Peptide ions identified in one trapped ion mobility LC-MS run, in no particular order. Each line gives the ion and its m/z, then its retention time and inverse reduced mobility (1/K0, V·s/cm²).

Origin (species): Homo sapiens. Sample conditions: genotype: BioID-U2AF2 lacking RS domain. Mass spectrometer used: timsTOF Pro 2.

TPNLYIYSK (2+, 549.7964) RT 56.1 min; 1/K0 = 0.919
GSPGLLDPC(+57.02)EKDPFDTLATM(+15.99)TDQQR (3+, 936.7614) RT 77.7 min; 1/K0 = 1.032
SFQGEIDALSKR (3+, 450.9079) RT 57.0 min; 1/K0 = 0.788
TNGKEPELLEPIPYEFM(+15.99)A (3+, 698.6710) RT 87.6 min; 1/K0 = 0.892
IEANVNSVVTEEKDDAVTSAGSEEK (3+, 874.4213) RT 58.5 min; 1/K0 = 1.021
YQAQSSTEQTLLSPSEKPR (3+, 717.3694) RT 47.4 min; 1/K0 = 1.007
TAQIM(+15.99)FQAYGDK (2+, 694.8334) RT 53.8 min; 1/K0 = 0.995
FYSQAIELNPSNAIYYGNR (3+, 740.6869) RT 78.2 min; 1/K0 = 0.935
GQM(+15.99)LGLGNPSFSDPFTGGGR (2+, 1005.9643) RT 79.0 min; 1/K0 = 1.161
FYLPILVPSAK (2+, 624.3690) RT 90.8 min; 1/K0 = 0.929
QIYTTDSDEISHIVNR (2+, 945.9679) RT 60.9 min; 1/K0 = 1.184
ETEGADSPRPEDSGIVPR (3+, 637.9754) RT 44.4 min; 1/K0 = 0.913
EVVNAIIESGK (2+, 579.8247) RT 54.9 min; 1/K0 = 0.932
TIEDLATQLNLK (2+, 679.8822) RT 76.2 min; 1/K0 = 0.999
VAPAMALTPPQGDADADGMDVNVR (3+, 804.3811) RT 73.9 min; 1/K0 = 1.082
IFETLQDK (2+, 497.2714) RT 49.7 min; 1/K0 = 0.866
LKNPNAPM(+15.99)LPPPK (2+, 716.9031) RT 40.2 min; 1/K0 = 1.006
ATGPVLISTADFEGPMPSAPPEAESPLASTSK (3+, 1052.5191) RT 89.2 min; 1/K0 = 1.073